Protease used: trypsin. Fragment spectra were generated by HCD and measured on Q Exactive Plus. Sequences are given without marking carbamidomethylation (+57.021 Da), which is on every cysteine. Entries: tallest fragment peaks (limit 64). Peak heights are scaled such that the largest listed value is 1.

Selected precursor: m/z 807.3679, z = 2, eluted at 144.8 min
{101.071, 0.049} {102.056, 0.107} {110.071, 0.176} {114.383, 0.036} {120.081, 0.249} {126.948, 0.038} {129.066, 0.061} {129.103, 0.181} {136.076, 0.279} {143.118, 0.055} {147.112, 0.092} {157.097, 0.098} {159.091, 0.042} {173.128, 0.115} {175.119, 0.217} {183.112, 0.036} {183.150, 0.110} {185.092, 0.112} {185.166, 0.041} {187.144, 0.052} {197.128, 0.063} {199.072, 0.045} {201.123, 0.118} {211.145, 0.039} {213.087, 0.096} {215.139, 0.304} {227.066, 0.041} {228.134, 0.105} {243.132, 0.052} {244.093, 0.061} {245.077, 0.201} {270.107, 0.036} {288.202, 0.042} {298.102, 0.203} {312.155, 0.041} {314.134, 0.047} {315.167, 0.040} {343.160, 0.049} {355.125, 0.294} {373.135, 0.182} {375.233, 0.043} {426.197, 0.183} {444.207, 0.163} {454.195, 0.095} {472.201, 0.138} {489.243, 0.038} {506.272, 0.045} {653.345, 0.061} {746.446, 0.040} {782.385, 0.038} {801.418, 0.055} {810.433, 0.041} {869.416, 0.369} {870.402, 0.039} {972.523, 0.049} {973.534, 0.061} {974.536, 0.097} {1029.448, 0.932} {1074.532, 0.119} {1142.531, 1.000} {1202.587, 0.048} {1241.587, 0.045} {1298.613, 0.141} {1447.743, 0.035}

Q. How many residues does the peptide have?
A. 14 residues long.

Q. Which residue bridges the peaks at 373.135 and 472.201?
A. The observed gap, 99.066, agrees with the residue mass of valine (V), 99.068.

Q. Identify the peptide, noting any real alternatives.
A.
1. EDAGVICSEFMSLR, 0.99

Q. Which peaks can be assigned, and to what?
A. 1142.531: y9; 1029.448: y8; 869.416: y7; 355.125: b4-H2O; 120.081: F immonium; 175.119: y1; 298.102: b3-H2O; 245.077: b2; 373.135: b4; 129.103: int. GV-CO; 444.207: a5; 1298.613: y11; 472.201: b5; 201.123: int. SL; 173.128: int. SL-CO; 102.056: a1; 228.134: int. AGV; 157.097: int. GV; 454.195: b5-H2O; 129.066: int. AG; 244.093: int. DAG; 653.345: y5; 101.071: int. AG-CO; 343.160: int. DAGV; 1241.587: y10; 506.272: y4; 375.233: y3; 288.202: y2; 227.066: b2-H2O; 489.243: y4-NH3; 782.385: y6; 183.112: int. SL-H2O

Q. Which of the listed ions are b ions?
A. b2, b4 and b5.

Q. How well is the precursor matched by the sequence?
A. A theoretical m/z of 807.3685 puts the error at -0.8 ppm.

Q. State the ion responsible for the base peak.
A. For m/z 1142.531, the assignment is y9: the last 9 residues (ICSEFMSLR), charge 1+.

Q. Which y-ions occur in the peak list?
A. y1, y2, y3, y4, y5, y6, y7, y8, y9, y10 and y11.